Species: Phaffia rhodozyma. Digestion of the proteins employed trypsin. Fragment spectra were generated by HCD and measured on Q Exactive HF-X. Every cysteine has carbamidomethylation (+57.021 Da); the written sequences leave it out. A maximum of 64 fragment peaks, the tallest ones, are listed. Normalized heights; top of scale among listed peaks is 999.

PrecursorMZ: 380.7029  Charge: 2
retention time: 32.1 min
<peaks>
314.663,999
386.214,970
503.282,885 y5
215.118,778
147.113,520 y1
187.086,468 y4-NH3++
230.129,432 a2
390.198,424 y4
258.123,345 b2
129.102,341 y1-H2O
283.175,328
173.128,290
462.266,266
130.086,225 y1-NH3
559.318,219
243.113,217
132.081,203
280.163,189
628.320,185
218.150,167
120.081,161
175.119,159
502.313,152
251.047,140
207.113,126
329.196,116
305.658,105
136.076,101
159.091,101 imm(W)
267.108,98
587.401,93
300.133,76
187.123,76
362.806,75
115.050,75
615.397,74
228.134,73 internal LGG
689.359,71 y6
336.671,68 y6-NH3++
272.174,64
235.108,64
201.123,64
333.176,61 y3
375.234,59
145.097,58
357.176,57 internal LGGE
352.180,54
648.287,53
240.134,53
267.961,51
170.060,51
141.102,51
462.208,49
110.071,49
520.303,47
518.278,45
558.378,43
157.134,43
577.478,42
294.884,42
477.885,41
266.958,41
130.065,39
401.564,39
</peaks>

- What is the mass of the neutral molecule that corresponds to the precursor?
  Mass (neutral) 759.391 Da, computed as (m/z − 1.00728) × 2.

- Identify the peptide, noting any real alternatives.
  AWLGGEK [secure]

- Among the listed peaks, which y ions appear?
  y1, y3, y4, y5 and y6.

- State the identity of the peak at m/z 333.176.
  The peak at m/z 333.176 is y3: the last 3 residues (GEK), charge 1+.

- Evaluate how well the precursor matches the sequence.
  Theoretical m/z 380.7030; mass error -0.4 ppm.